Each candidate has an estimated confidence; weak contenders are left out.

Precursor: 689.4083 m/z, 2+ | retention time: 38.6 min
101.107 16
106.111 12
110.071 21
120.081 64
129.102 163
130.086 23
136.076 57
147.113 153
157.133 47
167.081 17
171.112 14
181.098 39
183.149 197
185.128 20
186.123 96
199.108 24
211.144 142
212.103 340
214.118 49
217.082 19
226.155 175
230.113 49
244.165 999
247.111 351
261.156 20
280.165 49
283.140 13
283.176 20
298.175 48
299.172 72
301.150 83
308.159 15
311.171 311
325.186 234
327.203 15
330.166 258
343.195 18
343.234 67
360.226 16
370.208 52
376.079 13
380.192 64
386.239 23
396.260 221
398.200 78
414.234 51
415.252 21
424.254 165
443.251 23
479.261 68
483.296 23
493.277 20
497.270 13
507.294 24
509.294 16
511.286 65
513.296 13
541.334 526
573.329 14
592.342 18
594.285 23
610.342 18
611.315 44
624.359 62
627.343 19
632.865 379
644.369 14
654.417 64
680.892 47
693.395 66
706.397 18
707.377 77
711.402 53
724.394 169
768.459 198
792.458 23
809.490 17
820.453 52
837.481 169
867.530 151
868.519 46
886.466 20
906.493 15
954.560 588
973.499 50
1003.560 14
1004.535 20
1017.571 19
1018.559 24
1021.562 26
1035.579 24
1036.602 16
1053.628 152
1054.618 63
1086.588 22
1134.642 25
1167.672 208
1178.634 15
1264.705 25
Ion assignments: 147.11 y1 +K; 244.17 y2 +P; 343.23 y3 +V; 541.33 y5 +PT; 654.42 y6 +I; 768.46 y7 +N; 867.53 y8 +V; 954.56 y9 +S; 1053.63 y10 +V; 1167.67 y11 +N; 632.87 y12^2 +P; 211.14 b2 +LP; 325.19 b3 +N; 424.25 b4 +V; 511.29 b5 +S; 724.39 b7 +VN; 837.48 b8 +I; 1035.58 b10 +PT; 1134.64 b11 +V; 129.10 y1-H2O; 130.09 y1-NH3; 226.16 y2-H2O; 1036.60 y10-NH3; 308.16 b3-NH3; 493.28 b5-H2O; 592.34 b6-H2O; 707.38 b7-NH3; 820.45 b8-NH3; 1017.57 b10-H2O; 1018.56 b10-NH3; 183.15 a2; 396.26 a4; 809.49 a8; 680.89 precursor-NH3^2; 171.11 int(PT-CO); 181.10 int(PT-H2O); 186.12 int(NV-CO); 199.11 int(PT); 212.10 int(PN); 214.12 int(NV); 280.17 int(PTV-H2O); 283.14 int(NVS-H2O); 298.18 int(PTV); 301.15 int(NVS); 311.17 int(PNV); 327.20 int(VNI); 398.20 int(PNVS); 414.23 int(SVNI); 497.27 int(PNVSV); 611.32 int(PNVSVN); 101.11 Imm-K
Candidate: LPNVSVNIPTVPK [99%]
Elemental formula: C63H108N16O18
Error: -0.5 ppm
Explained intensity: 77%
Cleavages seen: 11 of 12
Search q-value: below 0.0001
Organism: Nezara viridula
Measured neutral mass: 1376.802 Da
Order not shown by the fragments: P9-T10

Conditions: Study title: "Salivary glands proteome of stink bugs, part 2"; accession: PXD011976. Source species: Nezara viridula. The peptides come from proteins digested with trypsin. The spectra were recorded on Q Exactive Plus.